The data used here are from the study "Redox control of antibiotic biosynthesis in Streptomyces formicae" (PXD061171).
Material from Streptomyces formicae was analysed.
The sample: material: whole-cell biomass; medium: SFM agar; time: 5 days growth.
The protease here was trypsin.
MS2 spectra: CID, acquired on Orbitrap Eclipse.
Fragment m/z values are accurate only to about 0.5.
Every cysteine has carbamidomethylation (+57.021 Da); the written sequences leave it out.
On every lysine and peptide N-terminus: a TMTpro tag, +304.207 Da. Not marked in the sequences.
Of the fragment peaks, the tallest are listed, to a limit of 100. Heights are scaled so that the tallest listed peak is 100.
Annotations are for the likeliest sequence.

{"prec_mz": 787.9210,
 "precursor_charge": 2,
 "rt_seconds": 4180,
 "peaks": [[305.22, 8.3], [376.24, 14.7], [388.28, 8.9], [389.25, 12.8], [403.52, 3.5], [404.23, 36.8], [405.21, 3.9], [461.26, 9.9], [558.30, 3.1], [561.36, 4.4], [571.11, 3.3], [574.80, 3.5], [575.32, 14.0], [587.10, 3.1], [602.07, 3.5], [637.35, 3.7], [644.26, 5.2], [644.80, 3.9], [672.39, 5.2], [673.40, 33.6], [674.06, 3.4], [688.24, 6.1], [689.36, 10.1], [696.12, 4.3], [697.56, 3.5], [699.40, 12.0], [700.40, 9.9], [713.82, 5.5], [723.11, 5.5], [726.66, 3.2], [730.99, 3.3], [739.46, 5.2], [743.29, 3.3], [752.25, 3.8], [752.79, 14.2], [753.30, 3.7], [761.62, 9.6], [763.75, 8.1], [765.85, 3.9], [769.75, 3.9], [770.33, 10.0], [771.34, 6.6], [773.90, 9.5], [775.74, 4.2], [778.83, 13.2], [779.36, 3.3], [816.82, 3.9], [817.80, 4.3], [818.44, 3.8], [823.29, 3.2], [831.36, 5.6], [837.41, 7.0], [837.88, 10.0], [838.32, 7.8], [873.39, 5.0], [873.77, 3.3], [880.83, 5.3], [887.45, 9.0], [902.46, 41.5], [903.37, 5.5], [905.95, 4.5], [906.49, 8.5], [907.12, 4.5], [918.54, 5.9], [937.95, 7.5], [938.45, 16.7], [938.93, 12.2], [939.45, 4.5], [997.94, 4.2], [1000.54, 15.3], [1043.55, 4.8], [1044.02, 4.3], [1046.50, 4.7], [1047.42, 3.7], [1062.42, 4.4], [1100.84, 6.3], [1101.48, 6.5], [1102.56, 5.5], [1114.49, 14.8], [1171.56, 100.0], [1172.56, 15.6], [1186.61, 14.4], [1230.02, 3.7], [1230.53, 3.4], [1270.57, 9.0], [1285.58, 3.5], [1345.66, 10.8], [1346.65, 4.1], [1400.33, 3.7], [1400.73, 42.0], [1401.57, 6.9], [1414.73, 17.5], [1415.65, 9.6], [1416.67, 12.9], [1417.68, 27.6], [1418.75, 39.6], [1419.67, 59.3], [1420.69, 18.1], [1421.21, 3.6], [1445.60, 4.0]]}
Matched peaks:
y(3) 389.25
y(5) 575.32
y(8) 902.46
y(10) 1114.49
y(11) 1171.56
b(1) 404.23
b(2) 461.26
b(4) 673.40
b(6) 887.45
b(7) 1000.54
b(9) 1186.61
b(11) 1400.73
a(1) 376.24
b(5)-H2O or y(7)-NH3 770.33
p-H2O++ 778.83
b(1) iso1 405.21
y(8) iso1 903.37
y(11) iso1 1172.56
b(11) iso1 1401.57
Shortlist:
1. VGPDDVLGEVDR | 99%
Modified residues: only the fixed ones
Mass error: +0.1 ppm
Explained intensity: 41%
Bond coverage: 7 of 11
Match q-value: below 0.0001
Measured neutral mass: 1573.827 Da
Order not shown by the fragments: P3-D4, D5-V6, G8-E9, V10-D11